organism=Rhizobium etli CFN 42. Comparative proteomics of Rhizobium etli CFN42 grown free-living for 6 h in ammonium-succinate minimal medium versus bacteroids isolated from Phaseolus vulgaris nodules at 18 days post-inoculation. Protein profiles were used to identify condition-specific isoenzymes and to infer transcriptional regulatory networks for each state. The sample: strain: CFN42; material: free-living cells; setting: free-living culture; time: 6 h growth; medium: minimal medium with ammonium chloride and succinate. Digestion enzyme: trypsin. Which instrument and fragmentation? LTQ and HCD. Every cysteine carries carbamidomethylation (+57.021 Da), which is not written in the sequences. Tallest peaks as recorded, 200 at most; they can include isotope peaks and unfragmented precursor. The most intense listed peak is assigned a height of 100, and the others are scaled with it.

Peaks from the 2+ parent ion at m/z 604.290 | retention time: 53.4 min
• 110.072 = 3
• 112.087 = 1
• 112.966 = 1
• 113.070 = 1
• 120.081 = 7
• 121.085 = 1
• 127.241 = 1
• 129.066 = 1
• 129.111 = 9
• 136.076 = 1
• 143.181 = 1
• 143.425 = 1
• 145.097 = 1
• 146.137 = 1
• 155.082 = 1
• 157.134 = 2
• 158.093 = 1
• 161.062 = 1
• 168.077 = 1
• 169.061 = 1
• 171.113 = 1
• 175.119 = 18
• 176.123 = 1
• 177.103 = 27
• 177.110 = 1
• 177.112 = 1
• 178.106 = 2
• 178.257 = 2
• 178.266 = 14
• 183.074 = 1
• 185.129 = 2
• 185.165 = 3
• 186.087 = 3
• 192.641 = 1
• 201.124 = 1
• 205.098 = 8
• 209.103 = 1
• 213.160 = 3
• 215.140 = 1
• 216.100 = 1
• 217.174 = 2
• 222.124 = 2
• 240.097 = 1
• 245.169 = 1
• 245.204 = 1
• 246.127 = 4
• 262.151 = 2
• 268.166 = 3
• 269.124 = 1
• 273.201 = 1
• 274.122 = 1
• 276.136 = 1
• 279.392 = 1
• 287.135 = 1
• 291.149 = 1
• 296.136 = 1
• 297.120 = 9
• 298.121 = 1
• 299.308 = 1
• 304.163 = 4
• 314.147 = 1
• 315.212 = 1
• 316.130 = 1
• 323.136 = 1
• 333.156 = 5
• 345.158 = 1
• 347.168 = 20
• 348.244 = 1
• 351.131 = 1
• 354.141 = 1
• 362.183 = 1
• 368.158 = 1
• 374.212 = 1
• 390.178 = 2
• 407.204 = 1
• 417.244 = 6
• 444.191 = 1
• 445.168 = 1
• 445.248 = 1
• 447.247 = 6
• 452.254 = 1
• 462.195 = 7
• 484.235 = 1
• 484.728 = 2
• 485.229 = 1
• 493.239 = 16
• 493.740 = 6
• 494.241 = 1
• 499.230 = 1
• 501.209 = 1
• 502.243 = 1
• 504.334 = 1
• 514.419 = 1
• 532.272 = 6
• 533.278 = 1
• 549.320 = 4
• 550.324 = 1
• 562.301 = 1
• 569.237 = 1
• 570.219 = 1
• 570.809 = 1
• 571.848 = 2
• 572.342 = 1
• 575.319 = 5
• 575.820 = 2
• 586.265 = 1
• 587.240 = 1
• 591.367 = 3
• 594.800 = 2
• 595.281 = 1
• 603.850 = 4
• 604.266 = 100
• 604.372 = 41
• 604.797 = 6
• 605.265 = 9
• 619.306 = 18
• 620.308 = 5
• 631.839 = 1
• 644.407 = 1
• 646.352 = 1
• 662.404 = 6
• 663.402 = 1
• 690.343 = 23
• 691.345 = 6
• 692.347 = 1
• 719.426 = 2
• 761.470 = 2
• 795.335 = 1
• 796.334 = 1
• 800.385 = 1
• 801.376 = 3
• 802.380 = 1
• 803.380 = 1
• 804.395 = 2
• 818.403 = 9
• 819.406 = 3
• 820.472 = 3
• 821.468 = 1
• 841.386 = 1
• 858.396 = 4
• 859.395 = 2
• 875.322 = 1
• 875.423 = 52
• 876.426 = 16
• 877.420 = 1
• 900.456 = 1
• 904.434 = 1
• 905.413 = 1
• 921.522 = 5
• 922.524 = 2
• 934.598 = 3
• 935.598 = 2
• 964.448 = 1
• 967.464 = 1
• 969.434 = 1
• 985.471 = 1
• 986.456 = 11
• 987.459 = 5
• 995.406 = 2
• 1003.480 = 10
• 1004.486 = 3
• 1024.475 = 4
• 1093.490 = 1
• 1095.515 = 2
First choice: GFQGQASDIER, almost certain, 99%
PTMs: none | Calculated monoisotopic mass: 1206.5629 Da | Explained intensity: 45% | Bond coverage: 9 of 10 | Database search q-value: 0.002 | Protein's organism: Rhizobium etli | Termini: one end was not made by the enzyme | Stretches of unproven order: G1-F2
What each peak is: Imm-R-NH3 112.09, Imm-F 120.08, Imm-F isotope 121.09, y1-NH3 158.09, y1 175.12, y1 isotope 176.12, a2 177.10, a2 isotope 178.11, internal QG 186.09, b2 205.10, internal FQ 276.14, y2-NH3 287.14, y2 304.16, internal QGQ 314.15, b3-NH3 316.13, b3 333.16, a4 362.18, b4 390.18, y3 417.24, y9-H2O++ 493.24, y9-H2O++ isotope 493.74, y9-H2O++ 2nd isotope 494.24, b5-NH3 501.21, y9++ 502.24, y4 532.27, y4 isotope 533.28, precursor-H2O++ 595.28, y5 619.31, y5 isotope 620.31, y6 690.34, y6 isotope 691.35, y6 2nd isotope 692.35, y7-H2O 800.39, y7-NH3 801.38, y7-NH3 isotope 802.38, y7-NH3 2nd isotope 803.38, y7 818.40, y7 isotope 819.41, y8-NH3 858.40, y8-NH3 isotope 859.40, y8 875.42, y8 isotope 876.43, y9-H2O 985.47, y9-NH3 986.46, y9-NH3 isotope 987.46, y9 1003.48, y9 isotope 1004.49